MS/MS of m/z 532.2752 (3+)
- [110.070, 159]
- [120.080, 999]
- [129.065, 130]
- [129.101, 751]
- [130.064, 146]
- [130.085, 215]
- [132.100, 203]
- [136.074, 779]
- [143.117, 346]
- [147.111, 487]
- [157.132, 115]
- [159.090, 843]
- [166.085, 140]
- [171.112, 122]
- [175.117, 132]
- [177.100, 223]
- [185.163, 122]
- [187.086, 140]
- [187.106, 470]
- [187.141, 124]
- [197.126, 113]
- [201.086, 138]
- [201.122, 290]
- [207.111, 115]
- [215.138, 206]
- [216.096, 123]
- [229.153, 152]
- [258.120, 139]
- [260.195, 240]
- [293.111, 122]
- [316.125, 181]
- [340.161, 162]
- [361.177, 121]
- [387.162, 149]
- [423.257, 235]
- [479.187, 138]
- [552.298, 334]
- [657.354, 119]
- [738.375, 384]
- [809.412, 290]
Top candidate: TNKIEAEAWEYIK 0.99
Modifications: none; Theoretical neutral mass: 1593.8039 Da; Error: -0.1 ppm; Termini: one end was not made by the enzyme; Stretches of unproven order: T1-N2, K3-A6
Fragment annotation: y1 147.111, y2 260.195, y3 423.257, y4 552.298, y5 738.375, y6 809.412, b2 216.096, b6 657.354, y1-H2O 129.101, y1-NH3 130.085, y5-NH3²⁺ 361.177, int(EA) 201.086, int(AW) 258.120, int(EY) 293.111, int(WE) 316.125, int(EAW) 387.162, int(WEY) 479.187, Imm-Y 136.074, Imm-W 159.090

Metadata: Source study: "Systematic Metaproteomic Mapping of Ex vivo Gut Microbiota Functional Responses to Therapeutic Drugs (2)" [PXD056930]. The sample: organism: human gut metagenome; material: feces (ex vivo cultured gut microbiota). The digesting enzyme was trypsin. Acquired on Orbitrap Exploris 480 with HCD.